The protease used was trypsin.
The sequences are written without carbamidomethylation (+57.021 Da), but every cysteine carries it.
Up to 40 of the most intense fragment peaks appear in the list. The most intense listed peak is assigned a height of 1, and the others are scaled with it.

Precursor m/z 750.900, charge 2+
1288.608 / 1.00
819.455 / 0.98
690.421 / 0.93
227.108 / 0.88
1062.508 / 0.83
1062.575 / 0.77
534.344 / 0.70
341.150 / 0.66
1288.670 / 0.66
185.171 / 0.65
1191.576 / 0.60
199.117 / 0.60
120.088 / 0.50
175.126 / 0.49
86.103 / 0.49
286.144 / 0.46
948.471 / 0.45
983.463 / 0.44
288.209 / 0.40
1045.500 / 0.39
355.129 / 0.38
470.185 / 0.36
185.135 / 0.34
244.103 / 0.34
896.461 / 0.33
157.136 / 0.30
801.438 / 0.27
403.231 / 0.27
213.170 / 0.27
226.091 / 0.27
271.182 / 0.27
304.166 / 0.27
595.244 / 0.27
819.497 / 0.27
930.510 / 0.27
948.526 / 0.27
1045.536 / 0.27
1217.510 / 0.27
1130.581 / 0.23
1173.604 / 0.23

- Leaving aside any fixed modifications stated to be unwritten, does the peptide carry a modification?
  None.

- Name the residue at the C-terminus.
  Arginine [R].

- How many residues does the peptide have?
  13 residues.

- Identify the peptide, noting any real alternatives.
  VLPENEEGVFVIR (prob. 0.99)

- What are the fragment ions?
  y1 = 175.126; a2 = 185.171; b2 = 213.170; y2-17 = 271.182; int. EGV = 286.144; y2 = 288.209; int. GVF = 304.166; int. PEN = 341.150; int. GVFV = 403.231; int. PENE = 470.185; y4 = 534.344; y6 = 690.421; y7-18 = 801.438; y7 = 819.455; y8-18 = 930.510; y8 = 948.526; y9-17 = 1045.536; y9 = 1062.575; y10-18 = 1173.604; y10 = 1191.576; y11 = 1288.670

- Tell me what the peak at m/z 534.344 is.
  The identity of the m/z 534.344 peak is y4: the last 4 residues (FVIR), charge 1+.

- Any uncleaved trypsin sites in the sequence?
  None.

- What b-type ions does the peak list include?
  b2.

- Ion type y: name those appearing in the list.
  y1, y2, y4, y6, y7, y8, y9, y10 and y11.